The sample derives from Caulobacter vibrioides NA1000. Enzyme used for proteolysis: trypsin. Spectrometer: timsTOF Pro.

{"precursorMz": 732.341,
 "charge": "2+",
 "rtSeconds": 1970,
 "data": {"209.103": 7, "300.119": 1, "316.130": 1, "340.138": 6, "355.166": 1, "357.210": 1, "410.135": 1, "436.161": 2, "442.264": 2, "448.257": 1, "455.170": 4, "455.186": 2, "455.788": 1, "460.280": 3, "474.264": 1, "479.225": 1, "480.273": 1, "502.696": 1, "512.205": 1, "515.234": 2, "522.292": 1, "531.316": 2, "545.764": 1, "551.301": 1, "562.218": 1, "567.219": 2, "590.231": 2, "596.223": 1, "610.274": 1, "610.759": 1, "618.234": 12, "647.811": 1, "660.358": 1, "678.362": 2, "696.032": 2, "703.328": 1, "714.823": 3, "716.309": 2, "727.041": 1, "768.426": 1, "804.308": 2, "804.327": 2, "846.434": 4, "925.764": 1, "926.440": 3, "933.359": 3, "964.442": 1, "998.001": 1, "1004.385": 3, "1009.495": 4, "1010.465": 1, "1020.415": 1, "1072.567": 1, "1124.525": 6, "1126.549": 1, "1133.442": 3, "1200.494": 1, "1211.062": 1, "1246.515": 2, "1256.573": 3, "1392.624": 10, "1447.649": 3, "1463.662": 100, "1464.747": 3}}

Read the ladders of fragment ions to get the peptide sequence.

A neutral mass of 1462.667 Da follows from the precursor at m/z 732.341 with charge 2+.

y ions, from the C-terminus, starting at water plus a proton (19.018):
y? 460.280: +441.262 = a gap, not read here
y? 531.316: +71.036 = A
y? 660.358: +129.042 = E
y? 846.434: +186.076 = W
y? 1009.495: +163.061 = Y
y? 1124.525: +115.030 = D
y? 1392.624: +268.099 = a gap that fits H + M (order open)
Subtracting the last y ion from MH+: 71.05 = A

The b series is read from the N-terminus and starts from a proton (1.007):
b2 209.103: +208.096 = a gap that fits A + H (order open)
b3 340.138: +131.035 = M
b4 455.170: +115.032 = D
b5 618.234: +163.064 = Y
b6 804.308: +186.074 = W
b7 933.359: +129.051 = E
b8 1004.385: +71.026 = A
b9 1133.442: +129.057 = E
b10 1246.515: +113.073 = L/I
Delta (MH+ - H2O - last b): 199.15 = a gap that fits A + K (order open)

b 209.103 plus y 1392.624 differs from the neutral mass plus two protons by 137.05 = H

Combined: AHMDYWEAEL{199.15}. These steps give only the mass of each gap. Mass does not tell L from I, so L stands for either.

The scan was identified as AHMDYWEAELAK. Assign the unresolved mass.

199.15 = AK (calculated 199.132)
Peptide mass: 1462.655 Da (calculated).

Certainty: fairly high, 90%
Ion assignments:
209.103  b2
340.138  b3
410.135  internal MDY
442.264  y4-H2O
455.170  b4
460.280  y4
502.696  b8++
531.316  y5
567.219  b9++
618.234  b5
660.358  y6
804.308  b6
846.434  y7
933.359  b7
1004.385  b8
1009.495  y8
1124.525  y9
1133.442  b9
1246.515  b10
1392.624  y11
1463.662  precursor